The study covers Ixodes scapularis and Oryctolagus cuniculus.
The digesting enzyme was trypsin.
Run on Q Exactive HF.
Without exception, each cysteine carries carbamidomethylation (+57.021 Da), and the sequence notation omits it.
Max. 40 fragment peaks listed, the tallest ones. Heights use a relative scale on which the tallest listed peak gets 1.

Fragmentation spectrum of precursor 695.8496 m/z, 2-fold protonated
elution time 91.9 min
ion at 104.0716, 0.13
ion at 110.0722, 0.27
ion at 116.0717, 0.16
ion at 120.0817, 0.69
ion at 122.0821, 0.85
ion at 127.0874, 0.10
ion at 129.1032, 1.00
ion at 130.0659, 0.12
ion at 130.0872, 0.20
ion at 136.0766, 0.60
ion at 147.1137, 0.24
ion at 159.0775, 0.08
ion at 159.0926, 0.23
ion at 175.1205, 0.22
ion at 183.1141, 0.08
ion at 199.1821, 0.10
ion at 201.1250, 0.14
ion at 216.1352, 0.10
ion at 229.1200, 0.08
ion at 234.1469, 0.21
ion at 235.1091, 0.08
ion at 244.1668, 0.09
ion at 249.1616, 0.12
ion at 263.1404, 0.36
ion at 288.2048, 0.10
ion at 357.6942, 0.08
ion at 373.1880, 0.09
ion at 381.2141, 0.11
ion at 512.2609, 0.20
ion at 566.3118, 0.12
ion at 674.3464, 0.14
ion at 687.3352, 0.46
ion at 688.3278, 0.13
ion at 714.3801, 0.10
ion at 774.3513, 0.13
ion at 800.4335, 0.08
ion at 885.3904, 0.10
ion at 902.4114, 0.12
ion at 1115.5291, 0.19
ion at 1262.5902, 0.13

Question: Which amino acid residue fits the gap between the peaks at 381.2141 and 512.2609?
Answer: The residue matching the gap of 131.0468 is methionine (M), residue mass 131.0405.

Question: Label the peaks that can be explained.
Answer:
147.1137: y1 +K
234.1469: y2 +S
381.2141: y3 +F
512.2609: y4 +M
774.3513: y6 +FD
902.4114: y7 +Q
1115.5291: y9 +NV
1262.5902: y10 +F
129.1032: y1-18
130.0872: y1-17
216.1352: y2-18
885.3904: y7-17
373.1880: b3-17
687.3352: prec-17^2
120.0817: F immonium

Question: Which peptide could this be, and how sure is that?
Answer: {"KFNVQFDMFSK": "very strong, 99%"}